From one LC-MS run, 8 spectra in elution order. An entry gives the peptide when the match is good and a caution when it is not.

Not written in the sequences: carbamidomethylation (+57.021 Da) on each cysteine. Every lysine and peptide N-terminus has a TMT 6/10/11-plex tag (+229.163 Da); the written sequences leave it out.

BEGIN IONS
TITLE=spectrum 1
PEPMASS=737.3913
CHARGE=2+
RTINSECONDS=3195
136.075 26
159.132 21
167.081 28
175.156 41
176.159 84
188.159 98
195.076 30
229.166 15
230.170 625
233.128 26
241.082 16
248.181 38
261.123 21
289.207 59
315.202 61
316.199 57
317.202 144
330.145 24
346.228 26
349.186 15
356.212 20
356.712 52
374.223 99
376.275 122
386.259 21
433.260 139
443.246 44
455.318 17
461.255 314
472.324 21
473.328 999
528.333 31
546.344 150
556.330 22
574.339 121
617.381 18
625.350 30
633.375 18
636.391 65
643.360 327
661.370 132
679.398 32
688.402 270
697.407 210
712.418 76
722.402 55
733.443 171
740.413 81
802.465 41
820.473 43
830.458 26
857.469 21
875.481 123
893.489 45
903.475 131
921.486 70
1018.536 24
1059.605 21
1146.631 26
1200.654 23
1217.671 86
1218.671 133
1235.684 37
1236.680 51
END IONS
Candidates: {"SGSIS(+79.97)PYPK": "99%"}
Modified residues: phosphorylation on S5
Mass error: -0.1 ppm
Bonds covered: 8 of 8
Protein match: Serine/arginine repetitive matrix protein 2 (SRRM2, Q9UQ35)
Neutral mass: 1472.768 Da
Ion assignments:
- imm Y, 136.075
- tag ion, 230.170
- internal PY-CO, 233.128
- internal PY, 261.123
- a1, 289.207
- b1, 317.202
- a2, 346.228
- b2-H2O, 356.212
- b2, 374.223
- y1, 376.275
- a3, 433.260
- b3-H2O, 443.246
- y2-H2O, 455.318
- b3, 461.255
- y2, 473.328
- a4, 546.344
- b4-H2O, 556.330
- b4, 574.339
- y3, 636.391
- b5-H3PO4, 643.360
- p-H3PO4^2+, 688.402
- y4, 733.443
- b6-H3PO4, 740.413
- y5-H3PO4, 802.465
- b7-H3PO4, 903.475
- y8-H3PO4, 1059.605

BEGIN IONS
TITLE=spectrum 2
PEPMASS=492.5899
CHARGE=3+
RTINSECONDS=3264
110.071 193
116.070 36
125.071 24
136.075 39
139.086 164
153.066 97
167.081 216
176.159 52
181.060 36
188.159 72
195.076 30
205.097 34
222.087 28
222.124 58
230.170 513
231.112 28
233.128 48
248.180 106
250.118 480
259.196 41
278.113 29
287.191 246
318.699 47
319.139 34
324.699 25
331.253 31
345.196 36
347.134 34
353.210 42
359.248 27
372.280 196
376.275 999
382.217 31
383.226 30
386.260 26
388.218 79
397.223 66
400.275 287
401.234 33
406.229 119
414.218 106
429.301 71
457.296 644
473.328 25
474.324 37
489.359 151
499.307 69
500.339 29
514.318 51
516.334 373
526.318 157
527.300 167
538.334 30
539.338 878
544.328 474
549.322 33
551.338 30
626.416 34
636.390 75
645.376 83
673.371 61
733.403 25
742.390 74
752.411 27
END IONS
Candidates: {"GLGSES(+79.97)PYK": "99%"}
Modified residues: phosphorylation on S6
Mass error: +0.3 ppm
Bonds covered: 8 of 8
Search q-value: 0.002
Protein match: Regulation of nuclear pre-mRNA domain-containing protein 2 (RPRD2, Q5VT52)
Neutral mass: 1474.748 Da
Ion assignments:
- imm Y, 136.075
- tag ion, 230.170
- a1, 259.196
- b1, 287.191
- y3^2+, 318.699
- y4-H3PO4^2+, 353.210
- y1-NH3, 359.248
- a2, 372.280
- y1, 376.275
- b2, 400.275
- a3, 429.301
- b3, 457.296
- a4, 516.334
- b4-H2O, 526.318
- y2, 539.338
- b4, 544.328
- y3, 636.390
- a5, 645.376
- b5, 673.371
- b6-H3PO4, 742.390

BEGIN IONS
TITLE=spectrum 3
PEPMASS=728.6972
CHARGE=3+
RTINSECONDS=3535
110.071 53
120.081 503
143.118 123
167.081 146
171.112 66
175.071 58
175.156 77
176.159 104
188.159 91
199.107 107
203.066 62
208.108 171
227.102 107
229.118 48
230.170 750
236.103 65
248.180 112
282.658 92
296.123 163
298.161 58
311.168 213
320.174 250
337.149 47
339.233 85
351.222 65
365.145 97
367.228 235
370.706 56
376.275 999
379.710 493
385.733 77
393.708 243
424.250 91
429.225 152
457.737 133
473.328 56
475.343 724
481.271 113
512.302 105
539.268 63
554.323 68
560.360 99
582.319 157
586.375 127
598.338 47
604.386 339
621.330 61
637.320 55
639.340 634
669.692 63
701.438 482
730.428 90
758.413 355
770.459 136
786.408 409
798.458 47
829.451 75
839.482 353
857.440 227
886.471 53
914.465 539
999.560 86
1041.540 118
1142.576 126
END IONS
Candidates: {"HGGTGFAGIDSSS(+79.97)PEVK": "95%"}
Modified residues: phosphorylation on S13
Mass error: +1.5 ppm
Bonds covered: 13 of 16
Protein match: Poly(rC)-binding protein 1 (PCBP1, Q15365)
Neutral mass: 2183.070 Da
Ion assignments:
- imm H, 110.071
- imm F, 120.081
- internal GI-CO, 143.118
- internal GI, 171.112
- internal SS, 175.071
- internal PE-CO, 199.107
- internal DS, 203.066
- internal PE, 227.102
- internal ID, 229.118
- tag ion, 230.170
- b4-H2O^2+, 282.658
- b5-H2O^2+, 311.168
- b5^2+, 320.174
- a1, 339.233
- y4^2+, 351.222
- b1, 367.228
- y1, 376.275
- y5-H3PO4^2+, 385.733
- b6^2+, 393.708
- b2, 424.250
- b7^2+, 429.225
- b8^2+, 457.737
- y2, 475.343
- b3, 481.271
- a4, 554.323
- b4, 582.319
- y3-H2O, 586.375
- y3, 604.386
- b5-H2O, 621.330
- b5, 639.340
- y4, 701.438
- a6, 758.413
- y5-H3PO4, 770.459
- b6, 786.408
- a7, 829.451
- b7, 857.440
- a8, 886.471
- b8, 914.465
- b10, 1142.576

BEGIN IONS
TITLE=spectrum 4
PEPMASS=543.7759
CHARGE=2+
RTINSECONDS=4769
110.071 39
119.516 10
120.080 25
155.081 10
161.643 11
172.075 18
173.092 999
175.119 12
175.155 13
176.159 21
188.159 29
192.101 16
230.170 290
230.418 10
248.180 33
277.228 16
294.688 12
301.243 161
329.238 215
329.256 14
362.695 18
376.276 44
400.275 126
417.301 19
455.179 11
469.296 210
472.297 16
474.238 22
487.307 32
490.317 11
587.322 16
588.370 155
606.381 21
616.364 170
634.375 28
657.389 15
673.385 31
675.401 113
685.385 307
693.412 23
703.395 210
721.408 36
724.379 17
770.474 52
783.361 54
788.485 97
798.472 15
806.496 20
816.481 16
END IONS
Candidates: {"VASFS(+79.97)IPG": "75%", "VAS(+79.97)FSIPG": "25%"}
Positional isomers that this scan does not fully resolve.
Protein match: Inositol 1,4,5-trisphosphate-gated calcium channel ITPR3 (ITPR3, Q14573)
Neutral mass: 1085.537 Da
Ion assignments, assuming the first:
- imm F, 120.080
- y2-H2O, 155.081
- y2, 173.092
- tag ion, 230.170
- a1, 301.243
- b1, 329.238
- b2, 400.275
- b3-H2O, 469.296
- b3, 487.307
- a4, 606.381
- b4-H2O, 616.364
- b4, 634.375
- b5-H3PO4, 703.395
- b5-H2O, 783.361
- b6-H3PO4, 816.481

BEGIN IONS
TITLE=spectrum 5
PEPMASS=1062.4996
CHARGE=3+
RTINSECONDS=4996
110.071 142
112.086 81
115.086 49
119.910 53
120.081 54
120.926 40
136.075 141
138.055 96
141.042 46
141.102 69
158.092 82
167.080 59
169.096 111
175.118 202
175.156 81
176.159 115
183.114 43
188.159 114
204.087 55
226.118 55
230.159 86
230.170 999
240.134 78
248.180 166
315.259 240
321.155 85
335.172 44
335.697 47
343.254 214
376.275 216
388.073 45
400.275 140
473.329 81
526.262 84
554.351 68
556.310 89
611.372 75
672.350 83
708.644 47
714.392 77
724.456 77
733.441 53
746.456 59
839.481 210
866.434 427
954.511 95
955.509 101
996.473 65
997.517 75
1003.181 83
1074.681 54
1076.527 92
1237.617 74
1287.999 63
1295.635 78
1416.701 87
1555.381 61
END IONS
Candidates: {"LGPGGLDDRY(+79.97)SLVS(+79.97)EQLEPAATSTYR as its M+1 isotope": "40%", "LGPGGLDDRYS(+79.97)LVS(+79.97)EQLEPAATSTYR as its M+1 isotope": "25%", "LGPGGLDDRY(+79.97)S(+79.97)LVSEQLEPAATSTYR as its M+1 isotope": "20%", "anything else": "15%"}
Positional isomers that this scan does not fully resolve.
Protein match: Plakophilin-3 (PKP3, Q9Y446)
Neutral mass: 3184.477 Da (M+1 peak)
Ion assignments, assuming the first:
- imm R-NH3, 112.086
- imm Y, 136.075
- y1-NH3, 158.092
- y1, 175.118
- tag ion, 230.170
- internal PAA, 240.134
- a1, 315.259
- y2-NH3, 321.155
- b1, 343.254
- b2, 400.275
- y4, 526.262
- b4, 554.351
- b5, 611.372
- b6, 724.456
- b7, 839.481
- y8, 866.434
- b8, 954.511
- b8 13C, 955.509

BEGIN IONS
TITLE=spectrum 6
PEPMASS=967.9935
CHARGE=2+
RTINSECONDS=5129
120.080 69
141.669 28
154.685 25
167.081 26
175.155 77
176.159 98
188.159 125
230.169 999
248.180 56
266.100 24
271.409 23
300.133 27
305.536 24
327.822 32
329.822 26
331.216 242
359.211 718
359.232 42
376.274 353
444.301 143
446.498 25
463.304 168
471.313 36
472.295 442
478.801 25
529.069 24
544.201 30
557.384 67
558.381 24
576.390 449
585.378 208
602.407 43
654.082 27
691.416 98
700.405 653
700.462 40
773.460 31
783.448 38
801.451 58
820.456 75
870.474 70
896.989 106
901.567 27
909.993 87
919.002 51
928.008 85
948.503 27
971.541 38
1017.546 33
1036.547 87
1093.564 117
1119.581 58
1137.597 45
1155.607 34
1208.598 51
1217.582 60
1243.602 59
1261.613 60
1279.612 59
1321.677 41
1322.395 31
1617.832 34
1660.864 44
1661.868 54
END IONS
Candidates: {"ELLDTS(+79.97)FEDLSK": "98%"}
Modified residues: phosphorylation on S6
Mass error: +1.7 ppm
Bonds covered: 10 of 11
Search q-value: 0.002
Protein match: Ribonuclease P protein subunit p38 (RPP38, P78345)
Neutral mass: 1933.972 Da
Ion assignments:
- imm F, 120.080
- tag ion, 230.169
- a1, 331.216
- b1, 359.211
- y1, 376.274
- a2, 444.301
- y2, 463.304
- b2, 472.295
- a3, 557.384
- y3-H2O, 558.381
- y3, 576.390
- b3, 585.378
- y4, 691.416
- b4, 700.405
- a5, 773.460
- b5-H2O, 783.448
- b5, 801.451
- y5, 820.456
- b6-H3PO4, 870.474
- p-H3PO4^2+, 919.002
- b7-H3PO4, 1017.546
- y7-H3PO4, 1036.547
- y8-H3PO4, 1137.597
- b9-H3PO4, 1261.613

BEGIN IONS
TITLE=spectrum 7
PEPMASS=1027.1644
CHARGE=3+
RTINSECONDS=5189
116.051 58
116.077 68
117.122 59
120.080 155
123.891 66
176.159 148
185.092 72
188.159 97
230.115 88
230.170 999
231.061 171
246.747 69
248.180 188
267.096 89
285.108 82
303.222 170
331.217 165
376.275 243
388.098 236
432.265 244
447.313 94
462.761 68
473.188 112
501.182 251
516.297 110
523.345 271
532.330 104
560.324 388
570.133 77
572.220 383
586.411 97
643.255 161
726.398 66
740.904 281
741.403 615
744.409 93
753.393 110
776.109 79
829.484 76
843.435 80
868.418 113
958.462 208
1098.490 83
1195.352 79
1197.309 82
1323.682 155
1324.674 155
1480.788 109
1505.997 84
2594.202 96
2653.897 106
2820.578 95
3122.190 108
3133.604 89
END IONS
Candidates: {"TTQPSINES(+79.97)ESDPFEVVRDDFK as its M+1 isotope": "50%", "TTQPSINESES(+79.97)DPFEVVRDDFK as its M+1 isotope": "30%", "TTQPS(+79.97)INESESDPFEVVRDDFK as its M+1 isotope": "5%", "anything else": "15%"}
Positional isomers that this scan does not fully resolve.
Protein match: Nucleolar protein 8 (NOL8, Q76FK4)
Neutral mass: 3078.471 Da (M+1 peak)
Ion assignments, assuming the first:
- imm F, 120.080
- tag ion, 230.170
- a1, 303.222
- b1, 331.217
- y1, 376.275
- b2, 432.265
- y2, 523.345
- a3, 532.330
- b3, 560.324
- b5-H2O, 726.398
- y10^2+, 740.904
- y10^2+ 13C, 741.403
- b5, 744.409
- y4, 753.393
- y10, 1480.788

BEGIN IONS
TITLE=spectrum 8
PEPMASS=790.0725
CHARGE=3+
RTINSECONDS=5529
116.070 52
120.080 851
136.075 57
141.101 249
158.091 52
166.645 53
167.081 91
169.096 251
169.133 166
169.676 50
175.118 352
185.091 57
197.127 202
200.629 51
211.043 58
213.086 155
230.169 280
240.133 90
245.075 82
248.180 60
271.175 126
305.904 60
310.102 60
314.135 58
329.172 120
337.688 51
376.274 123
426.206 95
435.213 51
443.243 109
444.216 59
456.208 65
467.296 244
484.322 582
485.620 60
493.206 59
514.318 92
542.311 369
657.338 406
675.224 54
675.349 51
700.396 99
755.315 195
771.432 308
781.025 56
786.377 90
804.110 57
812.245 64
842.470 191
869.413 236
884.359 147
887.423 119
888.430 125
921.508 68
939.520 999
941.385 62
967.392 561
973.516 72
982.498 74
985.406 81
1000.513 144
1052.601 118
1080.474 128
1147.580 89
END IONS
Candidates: {"SGS(+79.97)VDETLFALPAASEPVIR": "75%", "S(+79.97)GSVDETLFALPAASEPVIR": "25%"}
Positional isomers that this scan does not fully resolve.
Protein match: Reticulon-4 (RTN4, Q9NQC3)
Neutral mass: 2367.196 Da
Ion assignments, assuming the first:
- imm F, 120.080
- internal PA-CO, 141.101
- y1-NH3, 158.091
- internal PA, 169.096
- internal PV-CO, 169.133
- y1, 175.118
- internal PV, 197.127
- tag ion, 230.169
- internal PAA, 240.133
- internal DE, 245.075
- y2-NH3, 271.175
- internal SEP, 314.135
- b3-H3PO4, 443.243
- internal PAASE, 456.208
- y4-NH3, 467.296
- y4, 484.322
- b4-H3PO4, 542.311
- b5-H3PO4, 657.338
- y6, 700.396
- b5, 755.315
- y7, 771.432
- b6-H3PO4, 786.377
- y8, 842.470
- b6, 884.359
- b7-H3PO4, 887.423
- b7-H3PO4 13C, 888.430
- y9-H2O, 921.508
- y9, 939.520
- b7-H2O, 967.392
- b7, 985.406
- b8-H3PO4, 1000.513
- y10, 1052.601
- b8-H2O, 1080.474
- b9-H3PO4, 1147.580

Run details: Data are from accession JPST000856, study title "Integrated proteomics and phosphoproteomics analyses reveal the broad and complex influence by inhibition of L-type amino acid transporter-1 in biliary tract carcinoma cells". Sample organism: Homo sapiens. Sample conditions: strain: KKU-213; material: biliary tract cancer cells; extract: IMAC phosphopeptide enrichment. Enzymatic digestion was performed using trypsin. Tandem mass spectra were obtained on Q Exactive.